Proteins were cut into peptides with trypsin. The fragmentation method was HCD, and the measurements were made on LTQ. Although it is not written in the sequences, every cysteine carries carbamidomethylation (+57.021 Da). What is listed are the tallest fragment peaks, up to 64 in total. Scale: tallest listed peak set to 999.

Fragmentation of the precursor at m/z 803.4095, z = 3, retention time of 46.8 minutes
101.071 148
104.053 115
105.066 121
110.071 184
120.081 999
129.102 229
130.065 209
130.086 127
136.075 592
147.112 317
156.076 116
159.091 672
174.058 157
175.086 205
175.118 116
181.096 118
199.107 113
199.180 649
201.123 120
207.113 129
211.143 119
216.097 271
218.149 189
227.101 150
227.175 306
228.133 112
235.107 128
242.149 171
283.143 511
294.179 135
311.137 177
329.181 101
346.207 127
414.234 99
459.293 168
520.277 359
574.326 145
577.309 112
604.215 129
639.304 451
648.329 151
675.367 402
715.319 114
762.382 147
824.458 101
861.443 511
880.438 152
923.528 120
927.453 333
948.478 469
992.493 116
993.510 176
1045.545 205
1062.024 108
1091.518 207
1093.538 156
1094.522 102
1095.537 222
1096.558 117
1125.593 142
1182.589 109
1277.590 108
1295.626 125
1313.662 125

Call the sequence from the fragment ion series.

The precursor's neutral mass is 2407.207 Da, given m/z 803.4095 and charge 3+.

y ladder, read from the C-terminal end, beginning with water plus a proton (19.018):
y1 147.112: +128.094 = K
y2 218.149: +71.037 = A
y3 346.207: +128.058 = Q
y4 459.293: +113.086 = L/I
y5 574.326: +115.033 = D
y6 675.367: +101.041 = T
y7 861.443: +186.076 = W
y8 948.478: +87.035 = S
y9 1095.537: +147.059 = F
y10 1182.589: +87.052 = S
Whole peptide (MH+) minus the last y ion: 1225.62 = an unresolved gap

Reading the b ions from the N-terminus, with a proton (1.007) as the start:
b2 227.175: +226.168 = tentatively L/I + L/I
b 824.458: +597.283 = an unresolved gap
b 923.528: +99.070 = V
b 1125.593: +202.065 = a mass that would fit A + M, or D + S
b 1313.662: +188.069 = a mass that would fit G + M, or S + T

Between the cleavages of b 1125.593 and y 1182.589, by the precursor mass: 101.04 = T

What the steps support is {226.168}{597.283}V{202.065}TSFSWTDLQAK; they leave the rest open. L is written for L/I.

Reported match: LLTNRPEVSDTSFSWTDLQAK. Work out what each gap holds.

LL weighs 226.168, for the gap of 226.168.
TNRPE weighs 597.287, for the gap of 597.283.
SD weighs 202.059, for the gap of 202.065.
The peptide's calculated mass is 2407.202 Da.

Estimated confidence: near certain
Marked peaks: 101.07 is imm Q; 120.08 is imm F; 129.10 is y1-H2O; 130.09 is y1-NH3; 147.11 is y1; 159.09 is imm W; 199.11 is int(PE-CO); 199.18 is a2; 201.12 is y2-NH3; 207.11 is int(SF-CO); 216.10 is int(TN); 218.15 is y2; 227.10 is int(PE); 227.18 is b2; 235.11 is int(SF); 242.15 is int(LQ); 329.18 is y3-NH3; 346.21 is y3; 459.29 is y4; 574.33 is y5; 648.33 is b12-H2O 2+; 675.37 is y6; 824.46 is b7; 861.44 is y7; 923.53 is b8; 948.48 is y8; 1091.52 is y19 2+; 1095.54 is y9; 1125.59 is b10; 1182.59 is y10; 1313.66 is b12